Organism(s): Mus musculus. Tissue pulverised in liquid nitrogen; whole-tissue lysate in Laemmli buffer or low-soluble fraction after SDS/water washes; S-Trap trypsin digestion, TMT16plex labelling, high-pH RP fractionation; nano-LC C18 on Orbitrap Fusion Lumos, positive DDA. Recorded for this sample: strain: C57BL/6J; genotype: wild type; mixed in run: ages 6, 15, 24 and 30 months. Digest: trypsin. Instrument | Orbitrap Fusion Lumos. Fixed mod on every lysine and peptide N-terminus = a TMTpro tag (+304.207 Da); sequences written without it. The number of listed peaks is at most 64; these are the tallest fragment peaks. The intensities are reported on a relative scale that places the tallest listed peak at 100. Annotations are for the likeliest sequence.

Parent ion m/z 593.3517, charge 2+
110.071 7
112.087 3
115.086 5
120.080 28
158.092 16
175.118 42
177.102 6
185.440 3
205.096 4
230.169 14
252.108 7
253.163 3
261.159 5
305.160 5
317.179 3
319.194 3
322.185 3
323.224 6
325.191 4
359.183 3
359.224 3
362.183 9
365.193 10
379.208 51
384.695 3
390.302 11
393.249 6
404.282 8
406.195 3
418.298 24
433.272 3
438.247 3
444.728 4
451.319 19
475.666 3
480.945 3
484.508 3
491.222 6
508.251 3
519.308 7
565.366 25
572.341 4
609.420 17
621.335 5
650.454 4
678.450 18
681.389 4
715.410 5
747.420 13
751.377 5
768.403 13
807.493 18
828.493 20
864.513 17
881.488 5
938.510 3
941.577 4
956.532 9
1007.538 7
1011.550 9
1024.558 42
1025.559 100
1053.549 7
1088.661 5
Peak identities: 175.12 (y1), 322.19 (y2), 379.21 (y3), 508.25 (y4), 621.34 (y5), 768.40 (y6), 418.30 (b1), 565.37 (b2), 678.45 (b3), 807.49 (b4), 864.51 (b5), 158.09 (y1-NH3), 305.16 (y2-NH3), 362.18 (y3-NH3), 491.22 (y4-NH3), 751.38 (y6-NH3), 390.30 (a1), 650.45 (a3), 177.10 (int(GF-CO)), 205.10 (int(GF)), 261.16 (int(FL)), 112.09 (immonium R-NH3), 120.08 (immonium F)
Proposed peptides: {"LFLEGFR": 0.99}
Bond coverage: 6 of 6
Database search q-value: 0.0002
Source protein: Brefeldin A-inhibited guanine nucleotide-exchange protein 1 (Arfgef1, G3X9K3)
Species: Mus musculus
Precursor neutral mass: 1184.689 Da
Order not shown by the fragments: none